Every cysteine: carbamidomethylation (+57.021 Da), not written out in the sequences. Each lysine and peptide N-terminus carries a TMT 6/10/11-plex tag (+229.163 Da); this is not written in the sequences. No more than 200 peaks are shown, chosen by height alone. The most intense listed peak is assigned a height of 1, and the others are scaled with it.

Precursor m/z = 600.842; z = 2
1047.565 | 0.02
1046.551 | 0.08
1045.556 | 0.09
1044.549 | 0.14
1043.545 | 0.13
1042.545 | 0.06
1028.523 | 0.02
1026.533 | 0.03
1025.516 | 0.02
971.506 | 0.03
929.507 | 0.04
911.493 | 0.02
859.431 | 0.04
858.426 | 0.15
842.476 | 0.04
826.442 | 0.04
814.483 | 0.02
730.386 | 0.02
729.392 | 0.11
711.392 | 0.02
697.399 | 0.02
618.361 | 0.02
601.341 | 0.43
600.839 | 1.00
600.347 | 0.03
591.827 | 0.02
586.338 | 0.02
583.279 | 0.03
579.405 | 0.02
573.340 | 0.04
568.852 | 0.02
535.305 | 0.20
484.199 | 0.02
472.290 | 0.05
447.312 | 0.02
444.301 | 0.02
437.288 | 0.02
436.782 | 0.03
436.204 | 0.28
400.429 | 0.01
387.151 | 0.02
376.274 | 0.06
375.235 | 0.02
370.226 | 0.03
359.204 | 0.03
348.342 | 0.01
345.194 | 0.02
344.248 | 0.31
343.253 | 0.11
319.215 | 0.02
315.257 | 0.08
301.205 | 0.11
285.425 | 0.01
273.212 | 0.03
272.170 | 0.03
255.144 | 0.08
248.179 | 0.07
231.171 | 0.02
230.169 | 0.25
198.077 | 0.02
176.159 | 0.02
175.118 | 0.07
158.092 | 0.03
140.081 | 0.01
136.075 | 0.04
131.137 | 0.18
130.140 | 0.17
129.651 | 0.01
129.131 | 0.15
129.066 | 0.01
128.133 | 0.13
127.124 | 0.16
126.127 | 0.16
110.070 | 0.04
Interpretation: LEEQLSPR [99%]
PTMs: only the fixed ones
Backbone bonds with an ion: 6 of 7
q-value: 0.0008
Measured neutral mass: 1199.669 Da
Residues the ladder does not order: E3-Q4
Peak assignments: 175.118 y1, 272.170 y2, 359.204 y3, 858.426 y7, 343.253 b1, 472.290 b2, 729.392 b4, 842.476 b5, 929.507 b6, 158.092 y1-NH3, 255.144 y2-NH3, 911.493 b6-H2O, 315.257 a1, 444.301 a2, 573.340 a3, 814.483 a5, 591.827 p-H2O 2+, 600.839 p 2+, 387.151 internal EEQ, 230.169 cleaved tag, 126.127 reporter ion, 127.124 reporter ion, 128.133 reporter ion, 129.131 reporter ion, 130.140 reporter ion, 131.137 reporter ion, 231.171 cleaved tag isotope, 601.341 p 2+ isotope, 859.431 y7 isotope

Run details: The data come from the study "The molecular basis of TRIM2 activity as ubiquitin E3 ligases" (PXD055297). Organisms in this study: Homo sapiens and Mus musculus. Experimental condition: method: TMT isobaric labelling, high pH reversed-phase fractionation, nanoLC-MS/MS DDA; fraction: fraction 7. The digestion used trypsin. Fragmentation method: HCD.